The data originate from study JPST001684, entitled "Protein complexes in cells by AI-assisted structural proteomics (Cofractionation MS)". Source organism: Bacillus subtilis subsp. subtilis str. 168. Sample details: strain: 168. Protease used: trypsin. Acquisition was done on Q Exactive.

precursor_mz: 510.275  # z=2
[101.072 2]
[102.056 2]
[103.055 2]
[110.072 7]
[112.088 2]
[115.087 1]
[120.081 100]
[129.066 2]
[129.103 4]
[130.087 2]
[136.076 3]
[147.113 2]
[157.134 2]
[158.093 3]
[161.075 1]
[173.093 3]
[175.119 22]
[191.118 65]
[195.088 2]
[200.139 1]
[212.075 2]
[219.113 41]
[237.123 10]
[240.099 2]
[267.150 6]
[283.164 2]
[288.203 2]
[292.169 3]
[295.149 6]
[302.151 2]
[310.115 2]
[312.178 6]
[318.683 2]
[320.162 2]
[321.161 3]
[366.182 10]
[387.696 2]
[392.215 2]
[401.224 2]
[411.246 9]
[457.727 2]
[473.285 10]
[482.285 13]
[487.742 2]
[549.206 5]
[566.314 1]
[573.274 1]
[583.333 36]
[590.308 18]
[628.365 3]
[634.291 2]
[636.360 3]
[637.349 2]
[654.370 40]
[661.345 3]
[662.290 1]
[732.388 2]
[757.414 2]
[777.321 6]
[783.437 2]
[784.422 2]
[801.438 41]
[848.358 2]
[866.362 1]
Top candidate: AFFATAVHR, probability 99%
Mods: none
Calculated monoisotopic mass: 1018.5348 Da
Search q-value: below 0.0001
Taxon: Bacillus subtilis
Observed mass: 1018.535 Da
Peak annotations: 120.081 -> immonium F, 191.118 -> a2, 219.113 -> b2, 801.438 -> y7, 654.370 -> y6, 583.333 -> y5, 175.119 -> y1, 482.285 -> y4, 366.182 -> b3, 411.246 -> y3, 110.072 -> immonium H, 312.178 -> y2, 295.149 -> y2-NH3, 158.093 -> y1-NH3, 636.360 -> y6-H2O, 173.093 -> int(AT), 292.169 -> y5^2, 401.224 -> y7^2, 637.349 -> y6-NH3, 283.164 -> y5-H2O^2, 320.162 -> int(FAT), 392.215 -> y7-H2O^2, 302.151 -> int(FAT-H2O), 318.683 -> y6-H2O^2, 112.088 -> immonium R-NH3